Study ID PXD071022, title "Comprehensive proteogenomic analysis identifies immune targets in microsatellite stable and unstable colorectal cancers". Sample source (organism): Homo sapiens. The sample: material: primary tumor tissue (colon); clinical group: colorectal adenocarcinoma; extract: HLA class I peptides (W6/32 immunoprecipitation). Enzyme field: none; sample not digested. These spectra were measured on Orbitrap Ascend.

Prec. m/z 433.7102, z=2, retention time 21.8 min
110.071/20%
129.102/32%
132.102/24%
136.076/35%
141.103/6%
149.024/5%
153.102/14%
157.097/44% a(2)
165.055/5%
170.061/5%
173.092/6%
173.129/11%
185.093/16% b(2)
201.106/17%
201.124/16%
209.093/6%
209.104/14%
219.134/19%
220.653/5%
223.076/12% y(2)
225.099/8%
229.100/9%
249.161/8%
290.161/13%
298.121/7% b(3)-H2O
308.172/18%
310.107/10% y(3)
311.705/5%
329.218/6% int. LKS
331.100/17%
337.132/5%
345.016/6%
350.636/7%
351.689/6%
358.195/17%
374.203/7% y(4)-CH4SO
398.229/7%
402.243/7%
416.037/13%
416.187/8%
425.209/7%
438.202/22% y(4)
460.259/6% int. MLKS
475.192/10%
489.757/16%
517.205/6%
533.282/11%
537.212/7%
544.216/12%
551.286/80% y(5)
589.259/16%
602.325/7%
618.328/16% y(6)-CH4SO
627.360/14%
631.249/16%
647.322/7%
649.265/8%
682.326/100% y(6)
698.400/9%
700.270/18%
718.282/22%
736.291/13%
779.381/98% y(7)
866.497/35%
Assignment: SPMLKSGM(+15.99)
Probability: 0.99
PTMs: oxidation on M8
Error: +2.4 ppm
Matched intensity: 40%
Bonds covered: 6 of 7
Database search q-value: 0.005
Source protein: Serine/arginine repetitive matrix protein 2 (SRRM2, Q9UQ35)
Stretches of unproven order: G7-M8